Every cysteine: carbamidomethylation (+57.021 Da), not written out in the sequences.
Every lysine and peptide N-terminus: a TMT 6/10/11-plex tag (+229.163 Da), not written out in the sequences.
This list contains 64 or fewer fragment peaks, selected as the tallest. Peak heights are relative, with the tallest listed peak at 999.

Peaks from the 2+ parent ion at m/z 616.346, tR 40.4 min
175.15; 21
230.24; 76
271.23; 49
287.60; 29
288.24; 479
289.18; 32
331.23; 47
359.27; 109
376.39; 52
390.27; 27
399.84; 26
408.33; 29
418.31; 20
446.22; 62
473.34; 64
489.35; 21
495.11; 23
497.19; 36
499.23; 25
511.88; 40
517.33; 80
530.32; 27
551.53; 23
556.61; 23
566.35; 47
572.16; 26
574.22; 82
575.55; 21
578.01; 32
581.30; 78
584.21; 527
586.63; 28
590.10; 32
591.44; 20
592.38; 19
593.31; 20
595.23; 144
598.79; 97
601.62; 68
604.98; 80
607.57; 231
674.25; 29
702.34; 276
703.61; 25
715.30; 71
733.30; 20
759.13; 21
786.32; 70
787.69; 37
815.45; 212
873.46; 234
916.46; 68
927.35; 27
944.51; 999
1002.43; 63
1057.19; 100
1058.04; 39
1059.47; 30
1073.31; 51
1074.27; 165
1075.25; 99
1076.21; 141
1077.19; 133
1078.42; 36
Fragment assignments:
b7	944.51
y2	288.24
b5	702.34
y8	873.46
precursor-H2O²⁺	607.57
b6	815.45
b1	359.27
b4	574.22
b3	517.33
y6	715.30
y7	786.32
a7	916.46
b2	446.22
y2-NH3	271.23
a1	331.23
y4	530.32
b7-NH3	927.35
b3-H2O	499.23
a3	489.35
y1	175.15
a2	418.31
Call: ESAGQLEIR
Chance of being right: 0.99
Intensity explained: 54% | Backbone bonds with an ion: 8 of 8 | From protein: UDP-N-acetylglucosamine transferase subunit ALG13 (ALG13, Q9NP73) | Protein positions: 296-304 | Observed mass: 1230.677 Da

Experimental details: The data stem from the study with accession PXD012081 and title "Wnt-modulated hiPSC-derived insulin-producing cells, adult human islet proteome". Species of origin: Homo sapiens. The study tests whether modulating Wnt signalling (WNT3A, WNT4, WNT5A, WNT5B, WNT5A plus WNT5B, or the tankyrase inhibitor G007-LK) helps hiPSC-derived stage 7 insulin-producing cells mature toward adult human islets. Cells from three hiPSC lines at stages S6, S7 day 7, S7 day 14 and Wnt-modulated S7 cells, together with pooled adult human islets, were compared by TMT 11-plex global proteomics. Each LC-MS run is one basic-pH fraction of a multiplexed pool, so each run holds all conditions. Sample conditions: run type: fraction series; material: hiPSC-derived pancreatic endocrine cells and adult pancreatic islets (mixed in TMT pool); extract: basic pH reversed-phase peptide fraction. Proteolysis: trypsin. The peptide ions were fragmented by CID; the mass spectrometer was Orbitrap Fusion. The fragment scans are low resolution (about ±0.5 m/z).